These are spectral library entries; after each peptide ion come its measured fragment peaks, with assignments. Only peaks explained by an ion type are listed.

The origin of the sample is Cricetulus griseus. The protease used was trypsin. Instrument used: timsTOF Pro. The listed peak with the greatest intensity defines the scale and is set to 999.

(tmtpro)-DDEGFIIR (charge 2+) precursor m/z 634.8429
120.081 892 imm(F)
605.379 237 y5
721.331 231 b4
734.422 397 y6
840.406 67 a5
849.443 152 y7
868.402 250 b5
1268.682 999 parent
P(correct): 99%

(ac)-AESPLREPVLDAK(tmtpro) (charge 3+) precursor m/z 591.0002
243.099 88 b2
253.169 999 y2-NH3(2+)
305.216 150 intact tag
451.321 238 y1
522.358 349 y2
637.379 847 y3
692.407 220 internal PLREPV
696.365 106 b6
721.436 100 y10(2+)
750.466 206 y4
797.415 407 a7
825.403 514 b7
993.535 810 a9
1021.526 208 b9
P(correct): 99%